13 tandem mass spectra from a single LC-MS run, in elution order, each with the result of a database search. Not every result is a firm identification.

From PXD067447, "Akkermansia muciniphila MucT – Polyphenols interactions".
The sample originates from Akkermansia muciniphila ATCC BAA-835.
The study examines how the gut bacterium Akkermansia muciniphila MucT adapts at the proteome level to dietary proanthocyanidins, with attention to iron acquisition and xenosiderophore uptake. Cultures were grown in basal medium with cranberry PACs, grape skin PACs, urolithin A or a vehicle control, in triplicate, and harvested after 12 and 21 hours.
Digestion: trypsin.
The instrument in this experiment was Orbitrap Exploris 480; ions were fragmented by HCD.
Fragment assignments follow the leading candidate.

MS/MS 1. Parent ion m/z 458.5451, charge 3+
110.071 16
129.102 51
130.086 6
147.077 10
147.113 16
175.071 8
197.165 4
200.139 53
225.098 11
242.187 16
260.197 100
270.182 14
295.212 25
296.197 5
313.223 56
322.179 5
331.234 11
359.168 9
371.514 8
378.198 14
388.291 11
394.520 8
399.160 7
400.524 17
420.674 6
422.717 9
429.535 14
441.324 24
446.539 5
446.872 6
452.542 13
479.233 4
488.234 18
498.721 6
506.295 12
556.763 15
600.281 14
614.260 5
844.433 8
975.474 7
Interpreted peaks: immonium H at 110.071, y(1)-H2O at 129.102, y(1)-NH3 at 130.086, a(2) at 147.077, y(1) at 147.113, b(2) at 175.071, y(6)++ at 322.179, y(11)+++ at 371.514, y(4) at 378.198, b(4) at 399.160, y(12)+++ at 400.524, y(9)++ at 422.717, y(13)+++ at 429.535, precursor-H2O+++ at 452.542, y(10)-H2O++ at 479.233, y(10)++ at 488.234, b(10)++ at 498.721, y(5) at 506.295, y(11)++ at 556.763, y(12)++ at 600.281, b(13)++ at 614.260, y(9) at 844.433, y(10) at 975.474
Call: SSSHMGGSHKGSSK [99%]
Elemental formula: C53H88N20O21S
Precursor mass error: -1.4 ppm
Matched intensity: 44%
From protein: Uncharacterized protein (CXT95_01455, A0A2N8IXS5)
Protein positions: 16-29
Protein's organism: Akkermansia muciniphila
Specificity: one end was not made by the enzyme
Order not shown by the fragments: G6-S8, G11-S13

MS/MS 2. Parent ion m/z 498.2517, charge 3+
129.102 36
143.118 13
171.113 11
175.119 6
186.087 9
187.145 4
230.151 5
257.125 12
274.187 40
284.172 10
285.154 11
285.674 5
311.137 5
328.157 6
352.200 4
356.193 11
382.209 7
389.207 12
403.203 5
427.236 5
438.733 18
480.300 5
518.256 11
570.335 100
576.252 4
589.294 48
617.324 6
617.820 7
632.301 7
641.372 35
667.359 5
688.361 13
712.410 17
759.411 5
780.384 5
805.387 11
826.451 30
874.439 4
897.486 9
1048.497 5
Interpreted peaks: y(1) at 175.119, b(2) at 230.151, y(2) at 274.187, y(3) at 389.207, b(7)++ at 403.203, y(4) at 518.256, y(5) at 589.294, y(11)++ at 632.301, y(6) at 688.361, y(7) at 759.411, b(7) at 805.387, y(8) at 874.439
Call: TKSKC(+71.04)DAVAEDVR [70%]

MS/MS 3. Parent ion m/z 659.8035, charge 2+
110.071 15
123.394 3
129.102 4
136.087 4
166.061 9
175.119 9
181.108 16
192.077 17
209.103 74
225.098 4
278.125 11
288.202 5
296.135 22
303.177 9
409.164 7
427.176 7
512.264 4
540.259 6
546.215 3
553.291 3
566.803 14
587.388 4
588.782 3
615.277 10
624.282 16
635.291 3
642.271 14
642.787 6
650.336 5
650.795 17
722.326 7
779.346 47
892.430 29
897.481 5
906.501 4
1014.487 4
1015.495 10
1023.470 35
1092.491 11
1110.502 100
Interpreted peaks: immonium H at 110.071, y(1) at 175.119, a(2) at 181.108, b(2) at 209.103, internal-HS at 225.098, b(3)-H2O at 278.125, b(3) at 296.135, b(4)-H2O at 409.164, b(4) at 427.176, a(5) at 512.264, b(5) at 540.259, y(11)-H2O++ at 615.277, y(11)++ at 624.282, y(5) at 635.291, precursor-H2O++ at 650.795, y(6) at 722.326, y(7) at 779.346, y(8) at 892.430, y(9) at 1023.470, y(10)-H2O at 1092.491, y(10) at 1110.502
Call: AHSMLGSNC(+71.04)TAR [70%]

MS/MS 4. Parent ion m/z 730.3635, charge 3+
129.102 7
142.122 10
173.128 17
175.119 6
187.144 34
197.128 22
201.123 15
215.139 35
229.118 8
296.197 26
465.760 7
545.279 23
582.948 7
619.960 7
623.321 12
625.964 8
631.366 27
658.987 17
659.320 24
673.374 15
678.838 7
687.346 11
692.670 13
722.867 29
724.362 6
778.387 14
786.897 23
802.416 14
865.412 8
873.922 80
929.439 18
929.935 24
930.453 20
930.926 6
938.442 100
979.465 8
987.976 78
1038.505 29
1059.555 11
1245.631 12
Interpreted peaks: internal-TV-CO at 173.128, y(1) at 175.119, a(2) at 187.144, b(2)-H2O at 197.128, internal-TV at 201.123, b(2) at 215.139, internal-VE at 229.118, b(3)-H2O at 296.197, y(8)++ at 465.760, y(5) at 545.279, y(10)++ at 623.321, y(15)+++ at 625.964, y(16)+++ at 658.987, y(16)+++ isotope at 659.320, y(6) at 673.374, y(11)-NH3++ at 678.838, y(11)++ at 687.346, y(17)+++ at 692.670, y(12)++ at 722.867, precursor-H2O+++ at 724.362, y(13)-NH3++ at 778.387, y(13)++ at 786.897, y(7) at 802.416, y(14)-NH3++ at 865.412, y(14)++ at 873.922, y(15)-H2O++ at 929.439, y(15)-NH3++ at 929.935, y(15)++ at 938.442, y(16)-NH3++ at 979.465, y(16)++ at 987.976, y(17)++ at 1038.505, y(9) at 1059.555, y(10) at 1245.631
Call: LTVEC(+71.04)QAQWEKEKGQNAR [90%]
Elemental formula: C92H149N29O31S
Precursor mass error: -0.4 ppm
Matched intensity: 90%
From protein: Transcriptional regulator, TraR/DksA family (Amuc_0096, B2ULP7)
Protein positions: 163-180
Protein's organism: Akkermansia muciniphila
Order not shown by the fragments: G14-A17

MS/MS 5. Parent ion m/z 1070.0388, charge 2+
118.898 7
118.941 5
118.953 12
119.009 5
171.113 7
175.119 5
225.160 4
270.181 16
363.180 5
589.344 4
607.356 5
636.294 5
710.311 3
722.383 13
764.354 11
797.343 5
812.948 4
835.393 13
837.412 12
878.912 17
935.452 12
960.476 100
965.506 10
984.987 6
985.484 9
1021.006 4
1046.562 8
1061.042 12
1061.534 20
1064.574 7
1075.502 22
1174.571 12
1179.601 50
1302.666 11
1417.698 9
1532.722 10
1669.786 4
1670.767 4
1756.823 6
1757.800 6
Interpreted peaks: b(2) at 171.113, y(1) at 175.119, b(3) at 270.181, y(3) at 363.180, b(6)-H2O at 589.344, b(6) at 607.356, y(5) at 636.294, b(7) at 722.383, y(7) at 764.354, y(15)++ at 835.393, b(8) at 837.412, y(16)++ at 878.912, y(17)++ at 935.452, y(9) at 960.476, b(9) at 965.506, y(18)++ at 984.987, y(18)++ isotope at 985.484, b(10)-H2O at 1046.562, precursor-H2O++ at 1061.042, precursor-NH3++ at 1061.534, b(10) at 1064.574, y(10) at 1075.502, y(11) at 1174.571, b(11) at 1179.601, y(12) at 1302.666, y(13) at 1417.698, y(14) at 1532.722, y(15) at 1669.786, y(16) at 1756.823
Call: VAVISHDDKVDPVGAC(+71.04)VGMR [70%]

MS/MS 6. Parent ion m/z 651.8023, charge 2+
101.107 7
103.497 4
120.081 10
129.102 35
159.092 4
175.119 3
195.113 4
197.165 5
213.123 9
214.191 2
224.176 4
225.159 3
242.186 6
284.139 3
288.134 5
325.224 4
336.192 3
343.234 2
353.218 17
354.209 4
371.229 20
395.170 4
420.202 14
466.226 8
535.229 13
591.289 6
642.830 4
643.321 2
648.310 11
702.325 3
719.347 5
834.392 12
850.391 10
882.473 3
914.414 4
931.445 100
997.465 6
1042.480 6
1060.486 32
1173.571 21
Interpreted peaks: immonium K at 101.107, immonium F at 120.081, y(1)-H2O at 129.102, b(3)-H2O at 288.134, y(5) at 591.289, y(6)-NH3 at 702.325, y(6) at 719.347, y(7) at 850.391, y(8) at 997.465
Call: GTFFMQGC(+71.04)NVK [35%]

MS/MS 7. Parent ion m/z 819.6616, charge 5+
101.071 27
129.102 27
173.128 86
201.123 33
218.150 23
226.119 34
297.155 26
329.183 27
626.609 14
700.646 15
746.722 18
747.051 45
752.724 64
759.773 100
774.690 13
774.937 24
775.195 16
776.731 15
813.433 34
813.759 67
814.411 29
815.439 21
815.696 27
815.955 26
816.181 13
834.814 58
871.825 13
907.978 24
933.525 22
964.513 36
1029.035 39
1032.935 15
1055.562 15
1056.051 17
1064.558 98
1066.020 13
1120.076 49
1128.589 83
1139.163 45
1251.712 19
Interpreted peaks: nothing assigned
Call: no confident match

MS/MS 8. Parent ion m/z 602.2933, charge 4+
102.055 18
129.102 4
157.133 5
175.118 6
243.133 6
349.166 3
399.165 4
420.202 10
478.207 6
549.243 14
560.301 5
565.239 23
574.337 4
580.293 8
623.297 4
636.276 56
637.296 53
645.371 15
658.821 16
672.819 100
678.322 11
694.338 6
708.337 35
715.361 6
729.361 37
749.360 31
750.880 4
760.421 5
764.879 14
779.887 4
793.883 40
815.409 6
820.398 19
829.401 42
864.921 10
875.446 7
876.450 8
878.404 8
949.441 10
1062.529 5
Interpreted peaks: immonium E at 102.055, y(1) at 175.118, internal-LE at 243.133, y(3) at 349.166, y(4) at 478.207, y(5) at 565.239, y(12)-NH3++ at 623.297, b(11)++ at 637.296, b(12)++ at 672.819, y(6) at 678.322, b(13)++ at 708.337, y(7) at 749.360, b(14)++ at 764.879, b(15)-H2O++ at 820.398, b(15)++ at 829.401, b(16)++ at 864.921, y(8) at 878.404, y(10) at 1062.529
Call: LRAERDSAAC(+71.04)EAALEALSECAR [30%]

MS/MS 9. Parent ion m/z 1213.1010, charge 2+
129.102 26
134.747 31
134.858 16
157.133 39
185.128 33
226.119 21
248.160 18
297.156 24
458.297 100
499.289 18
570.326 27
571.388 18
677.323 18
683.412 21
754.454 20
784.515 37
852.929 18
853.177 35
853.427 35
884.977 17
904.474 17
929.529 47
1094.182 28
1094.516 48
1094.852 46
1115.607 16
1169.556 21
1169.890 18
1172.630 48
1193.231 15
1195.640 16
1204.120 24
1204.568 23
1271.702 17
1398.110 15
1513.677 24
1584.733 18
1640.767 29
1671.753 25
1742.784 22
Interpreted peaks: a(2) at 157.133, b(2) at 185.128, b(5) at 499.289, b(6) at 570.326, y(6) at 677.323, b(7) at 683.412, b(8) at 754.454, y(13) at 1513.677, y(14) at 1584.733, y(15) at 1671.753, y(16) at 1742.784
Call: ALKDAALASAGC(+71.04)DIFMVQASESR [30%]

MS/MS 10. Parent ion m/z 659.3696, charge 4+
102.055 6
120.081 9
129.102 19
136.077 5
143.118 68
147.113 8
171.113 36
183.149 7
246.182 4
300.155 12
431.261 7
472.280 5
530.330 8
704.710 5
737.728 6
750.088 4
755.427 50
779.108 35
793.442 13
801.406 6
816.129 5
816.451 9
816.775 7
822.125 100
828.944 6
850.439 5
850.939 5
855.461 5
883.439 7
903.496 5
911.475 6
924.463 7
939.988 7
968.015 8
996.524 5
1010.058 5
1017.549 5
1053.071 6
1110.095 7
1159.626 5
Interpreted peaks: immonium E at 102.055, y(1)-H2O at 129.102, a(2) at 143.118, y(1) at 147.113, b(2) at 171.113, y(2) at 246.182, b(3) at 300.155, y(4) at 431.261, y(5) at 530.330, y(21)+++ at 755.427, y(22)+++ at 779.108, y(23)+++ at 822.125, y(16)++ at 828.944, b(18)++ at 939.988, b(19)++ at 996.524, b(20)++ at 1053.071
Call: AVEAPLRQLAC(+71.04)NAGREGALIVANVK [35%]

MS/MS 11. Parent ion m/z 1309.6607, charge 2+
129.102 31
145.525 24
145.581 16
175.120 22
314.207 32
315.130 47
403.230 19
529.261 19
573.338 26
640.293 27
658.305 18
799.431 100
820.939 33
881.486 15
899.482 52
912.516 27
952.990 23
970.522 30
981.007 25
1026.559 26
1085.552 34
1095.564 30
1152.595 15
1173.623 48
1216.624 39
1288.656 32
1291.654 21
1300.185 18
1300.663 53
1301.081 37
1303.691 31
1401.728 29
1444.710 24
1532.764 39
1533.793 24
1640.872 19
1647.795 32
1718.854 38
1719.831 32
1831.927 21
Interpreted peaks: y(1) at 175.120, b(3) at 315.130, y(3) at 403.230, b(5) at 529.261, y(5) at 573.338, b(6)-H2O at 640.293, b(6) at 658.305, y(7) at 799.431, b(8)-H2O at 881.486, b(8) at 899.482, y(8) at 912.516, b(9) at 970.522, y(9) at 1026.559, b(10) at 1085.552, y(19)++ at 1095.564, y(10) at 1173.623, y(11) at 1288.656, precursor-NH3++ at 1300.663, y(12) at 1401.728, b(13) at 1444.710, y(13) at 1532.764, y(14) at 1647.795, y(15) at 1718.854, y(16) at 1831.927
Call: ADQITEKLADMLDFNLPEAVVER selected as M+1 [99%]
Elemental formula: C114H185N29O39S
Matched intensity: 66%
From protein: Trigger factor (tig, B2UQZ3)
Protein positions: 295-317
Protein's organism: Akkermansia muciniphila
Order not shown by the fragments: A1-Q3, P17-E18, A19-V20, V21-E22

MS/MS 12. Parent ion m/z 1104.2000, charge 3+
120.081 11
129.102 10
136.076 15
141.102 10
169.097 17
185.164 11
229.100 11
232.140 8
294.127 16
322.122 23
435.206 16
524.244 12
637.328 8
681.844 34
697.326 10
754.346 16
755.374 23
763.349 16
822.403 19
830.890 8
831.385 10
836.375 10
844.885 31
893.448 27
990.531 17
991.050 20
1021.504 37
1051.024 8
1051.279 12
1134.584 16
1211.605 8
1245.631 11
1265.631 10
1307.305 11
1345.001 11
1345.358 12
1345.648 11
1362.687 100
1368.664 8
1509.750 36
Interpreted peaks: immonium F at 120.081, immonium Y at 136.076, internal-PM at 229.100, y(2) at 232.140, a(2) at 294.127, b(2) at 322.122, b(3) at 435.206, y(4) at 524.244, y(5) at 637.328, y(12)++ at 681.844, b(12)-H2O++ at 697.326, b(13)-H2O++ at 754.346, y(13)++ at 755.374, b(13)++ at 763.349, y(7) at 822.403, b(14)-NH3++ at 836.375, b(14)++ at 844.885, y(8) at 893.448, y(9) at 1021.504, y(10) at 1134.584, y(11) at 1265.631, y(12)-NH3 at 1345.648, y(12) at 1362.687, y(13) at 1509.750
Call: C(+71.04)FIGDLKEDFATNYIFPMIQANALYEGR [75%]

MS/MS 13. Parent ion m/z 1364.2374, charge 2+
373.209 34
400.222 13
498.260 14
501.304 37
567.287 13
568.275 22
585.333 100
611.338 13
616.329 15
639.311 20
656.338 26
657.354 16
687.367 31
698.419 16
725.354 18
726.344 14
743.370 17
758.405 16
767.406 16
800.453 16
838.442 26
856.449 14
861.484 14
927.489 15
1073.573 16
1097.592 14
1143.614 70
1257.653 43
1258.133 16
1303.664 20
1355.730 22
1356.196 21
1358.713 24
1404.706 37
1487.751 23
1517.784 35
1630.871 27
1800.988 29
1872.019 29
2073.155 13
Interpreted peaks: y(3) at 373.209, b(4) at 400.222, y(4) at 501.304, b(6)-H2O at 567.287, b(6)-NH3 at 568.275, y(5) at 616.329, b(7)-NH3 at 639.311, b(7) at 656.338, y(6) at 687.367, b(8)-H2O at 725.354, b(8)-NH3 at 726.344, b(8) at 743.370, y(7) at 800.453, b(9)-H2O at 838.442, b(9) at 856.449, b(10) at 927.489, y(9) at 1073.573, b(12) at 1097.592, y(11) at 1303.664, precursor-NH3++ at 1355.730, y(12) at 1404.706, y(13) at 1517.784, y(14) at 1630.871, y(16) at 1800.988, y(17) at 1872.019
Call: SALQNAASIAGLLLTTEC(+71.04)VIADKPEK [70%]